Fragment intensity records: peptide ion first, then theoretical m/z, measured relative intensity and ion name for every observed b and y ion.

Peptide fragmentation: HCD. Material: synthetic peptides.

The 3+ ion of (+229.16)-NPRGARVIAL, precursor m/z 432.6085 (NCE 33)
132.102; 100.0 (y1),
203.139; 68.4 (y2),
299.187; 55.3 (b3++),
316.223; 10.5 (y3),
327.698; 5.3 (b4++),
344.213; 71.0 (b1),
350.229; 23.7 (y7++),
363.216; 7.9 (b5++),
428.280; 2.6 (y8++),
441.266; 15.8 (b2),
476.806; 50.0 (y9++),
490.801; 5.3 (b7++),
547.343; 7.9 (b8++),
642.430; 5.3 (y6),
699.451; 39.5 (y7)

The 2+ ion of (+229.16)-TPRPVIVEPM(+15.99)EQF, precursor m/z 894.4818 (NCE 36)
166.086; 15.0 (y1),
294.145; 15.0 (y2),
331.218; 37.0 (b1),
423.187; 3.0 (y3),
447.292; 10.0 (b6++),
496.826; 20.0 (b7++),
561.348; 92.0 (b8++),
570.223; 1.0 (y4),
584.372; 11.0 (b3),
609.874; 63.0 (b9++),
667.276; 20.0 (y5),
683.392; 23.0 (b10++),
747.913; 23.0 (b11++),
811.942; 11.0 (b12++),
893.577; 17.0 (b6),
992.645; 24.0 (b7),
1121.688; 100.0 (b8),
1218.741; 3.0 (b9),
1365.776; 2.0 (b10),
1457.746; 2.0 (y12),
1494.819; 4.0 (b11)

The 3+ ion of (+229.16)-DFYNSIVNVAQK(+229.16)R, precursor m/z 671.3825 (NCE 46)
175.119; 48.0 (y1),
266.692; 2.0 (y2++),
330.721; 2.0 (y3++),
345.197; 100.0 (b1),
366.240; 2.0 (y4++),
415.774; 3.0 (y5++),
472.796; 2.0 (y6++),
492.266; 84.0 (b2),
522.330; 3.0 (y7++),
532.377; 7.0 (y2),
578.872; 2.0 (y8++),
622.388; 4.0 (y9++),
655.329; 71.0 (b3),
660.435; 4.0 (y3),
679.409; 3.0 (y10++),
731.473; 18.0 (y4),
760.941; 3.0 (y11++),
769.372; 86.0 (b4),
834.475; 2.0 (y12++),
856.404; 85.0 (b5),
919.514; 2.0 (b12++),
944.584; 25.0 (y6),
969.488; 21.0 (b6),
1043.652; 28.0 (y7),
1068.556; 10.0 (b7),
1156.736; 8.0 (y8),
1182.599; 9.0 (b8),
1243.768; 9.0 (y9),
1357.811; 8.0 (y10),
1520.875; 2.0 (y11)